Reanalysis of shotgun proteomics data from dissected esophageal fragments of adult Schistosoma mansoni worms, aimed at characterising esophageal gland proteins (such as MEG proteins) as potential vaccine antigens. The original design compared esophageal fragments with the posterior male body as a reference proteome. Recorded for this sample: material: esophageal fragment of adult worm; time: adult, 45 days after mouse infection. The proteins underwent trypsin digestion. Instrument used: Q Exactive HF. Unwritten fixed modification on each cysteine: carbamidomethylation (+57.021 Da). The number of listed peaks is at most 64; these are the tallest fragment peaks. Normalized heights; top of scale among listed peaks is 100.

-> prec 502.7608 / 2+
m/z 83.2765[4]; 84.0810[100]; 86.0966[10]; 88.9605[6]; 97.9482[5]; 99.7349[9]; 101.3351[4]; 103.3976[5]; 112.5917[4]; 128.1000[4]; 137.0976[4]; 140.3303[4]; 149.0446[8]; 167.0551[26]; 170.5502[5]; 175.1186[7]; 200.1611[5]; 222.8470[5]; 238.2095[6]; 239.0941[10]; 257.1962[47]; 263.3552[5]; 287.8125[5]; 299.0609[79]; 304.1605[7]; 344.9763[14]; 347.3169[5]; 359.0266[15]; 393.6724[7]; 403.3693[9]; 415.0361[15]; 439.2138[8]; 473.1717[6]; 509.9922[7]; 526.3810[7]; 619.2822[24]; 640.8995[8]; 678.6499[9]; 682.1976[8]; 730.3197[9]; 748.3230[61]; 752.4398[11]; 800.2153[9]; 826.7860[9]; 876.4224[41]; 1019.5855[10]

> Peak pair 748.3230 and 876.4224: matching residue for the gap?
For a gap of 128.0994, the match is lysine (K), with residue mass 128.0950.

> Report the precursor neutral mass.
1003.507 Da; that is (m/z − 1.00728) times 2.

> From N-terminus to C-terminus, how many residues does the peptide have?
Length: 7 residues.

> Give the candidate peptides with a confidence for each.
KKEWEER
How sure: secure

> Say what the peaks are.
84.0810 -> Imm-K-NH3; 748.3230 -> y5+; 257.1962 -> b2+; 876.4224 -> y6+; 619.2822 -> y4+; 730.3197 -> y5-H2O+; 175.1186 -> y1+; 304.1605 -> y2+

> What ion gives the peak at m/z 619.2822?
For m/z 619.2822, the assignment is y4+: the last 4 residues (WEER), charge 1+.

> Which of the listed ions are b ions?
b2.

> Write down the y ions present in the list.
y1, y2, y4, y5 and y6.

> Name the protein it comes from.
Troponin t, invertebrate, putative (A0A5K4EZE2), residues 123 to 129 (shared; other genes: 1).